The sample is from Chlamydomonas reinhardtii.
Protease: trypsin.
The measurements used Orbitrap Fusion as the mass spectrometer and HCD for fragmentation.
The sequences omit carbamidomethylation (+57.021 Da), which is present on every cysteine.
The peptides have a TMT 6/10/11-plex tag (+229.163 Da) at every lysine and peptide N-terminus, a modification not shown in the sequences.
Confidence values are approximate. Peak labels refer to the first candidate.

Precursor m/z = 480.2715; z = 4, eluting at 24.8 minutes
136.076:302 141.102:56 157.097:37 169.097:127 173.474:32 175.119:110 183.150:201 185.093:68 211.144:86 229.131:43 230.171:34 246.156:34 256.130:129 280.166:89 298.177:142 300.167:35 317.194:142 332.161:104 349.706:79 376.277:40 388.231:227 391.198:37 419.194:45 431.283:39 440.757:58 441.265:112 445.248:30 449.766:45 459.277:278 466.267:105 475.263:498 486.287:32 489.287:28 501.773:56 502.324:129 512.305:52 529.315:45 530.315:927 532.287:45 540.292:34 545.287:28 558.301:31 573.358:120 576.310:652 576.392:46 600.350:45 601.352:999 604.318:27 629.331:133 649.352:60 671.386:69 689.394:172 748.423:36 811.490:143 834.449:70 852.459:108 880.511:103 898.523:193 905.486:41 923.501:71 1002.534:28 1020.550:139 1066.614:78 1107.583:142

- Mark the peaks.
  175.119	y1 +R
246.156	y2 +A
317.194	y3 +A
388.231	y4 +A
475.263	y5 +S
576.310	y6 +T
689.394	y7 +L
852.459	y8 +Y
923.501	y9 +A
1020.550	y10 +P
1107.583	y11 +S
459.277	b3 +AGT
530.315	b4 +A
601.352	b5 +A
811.490	b7 +PI
898.523	b8 +S
1066.614	b10 +PA
229.131	y2-NH3
300.167	y3-NH3
558.301	y6-H2O
671.386	y7-H2O
834.449	y8-H2O
905.486	y9-H2O
1002.534	y10-H2O
501.773	y10-H2O++
545.287	y11-H2O++
441.265	b3-H2O
512.305	b4-H2O
880.511	b8-H2O
431.283	a3
573.358	a5
141.102	int. AP-CO
157.097	int. SP-CO
169.097	int. AP
183.150	int. PI-CO
185.093	int. SP
211.144	int. PI
256.130	int. SPA
280.166	int. PIS-H2O
298.177	int. PIS
332.161	int. PAY
419.194	int. SPAY
445.248	int. PAYL
466.267	int. PISPA
629.331	int. PISPAY
136.076	imm. Y
230.171	cleaved tag

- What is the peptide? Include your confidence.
  AGTAAPISPAYLTSAAAR
Assignment confidence: very strong, 99%